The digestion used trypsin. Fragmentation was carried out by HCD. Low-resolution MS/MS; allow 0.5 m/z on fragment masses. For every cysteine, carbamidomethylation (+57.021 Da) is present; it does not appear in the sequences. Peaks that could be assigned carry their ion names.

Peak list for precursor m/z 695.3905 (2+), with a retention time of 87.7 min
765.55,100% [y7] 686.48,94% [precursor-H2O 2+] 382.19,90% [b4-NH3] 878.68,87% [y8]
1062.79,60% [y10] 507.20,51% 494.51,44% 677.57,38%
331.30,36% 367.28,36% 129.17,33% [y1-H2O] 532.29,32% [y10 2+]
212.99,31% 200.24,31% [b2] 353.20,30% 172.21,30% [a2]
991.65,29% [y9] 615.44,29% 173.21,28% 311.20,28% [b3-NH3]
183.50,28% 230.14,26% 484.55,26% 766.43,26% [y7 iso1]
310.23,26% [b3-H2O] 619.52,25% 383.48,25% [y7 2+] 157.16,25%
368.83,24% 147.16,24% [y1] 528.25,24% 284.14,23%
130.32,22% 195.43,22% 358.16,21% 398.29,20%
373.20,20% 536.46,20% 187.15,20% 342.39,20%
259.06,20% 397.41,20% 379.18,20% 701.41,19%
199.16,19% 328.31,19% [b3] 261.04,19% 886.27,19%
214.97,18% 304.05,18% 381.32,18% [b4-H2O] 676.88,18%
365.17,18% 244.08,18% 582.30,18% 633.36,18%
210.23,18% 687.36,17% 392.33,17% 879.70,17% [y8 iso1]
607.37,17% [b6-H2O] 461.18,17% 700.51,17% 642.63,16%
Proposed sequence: QAQALLGFVDTVK
Confidence: secure
PTMs: none; Elemental formula: C63H104N16O19; Monoisotopic mass: 1388.7664 Da; Mass error: +0.1 ppm; Intensity explained: 43%; Protein's organism: Deinococcus radiodurans; Neutral mass: 1388.766 Da